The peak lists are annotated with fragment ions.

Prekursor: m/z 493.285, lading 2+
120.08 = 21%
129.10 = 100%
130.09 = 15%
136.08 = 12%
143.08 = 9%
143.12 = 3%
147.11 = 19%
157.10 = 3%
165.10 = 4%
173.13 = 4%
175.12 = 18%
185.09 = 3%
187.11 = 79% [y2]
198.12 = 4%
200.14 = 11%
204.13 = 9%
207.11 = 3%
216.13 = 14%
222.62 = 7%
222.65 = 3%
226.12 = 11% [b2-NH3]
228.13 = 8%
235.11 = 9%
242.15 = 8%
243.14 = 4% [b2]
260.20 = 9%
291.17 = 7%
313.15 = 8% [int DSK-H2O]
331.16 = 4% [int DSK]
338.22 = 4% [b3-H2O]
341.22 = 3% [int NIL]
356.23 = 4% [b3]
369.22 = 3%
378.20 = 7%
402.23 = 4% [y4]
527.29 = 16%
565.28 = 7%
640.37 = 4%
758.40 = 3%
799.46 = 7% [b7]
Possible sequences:
#1 KNILDSKPA (0.98)
Mods: none; Share of listed intensity explained: 27%; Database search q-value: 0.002; Protein match: Coronin-1C (Coro1c, Q9WUM4); Protein positions: 407-415; Measured neutral mass: 984.555 Da; Termini: one end was not made by the enzyme

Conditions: Organism of origin: Mus musculus. Proteins were digested with trypsin. Instrument and fragmentation method: Q Exactive HF, HCD.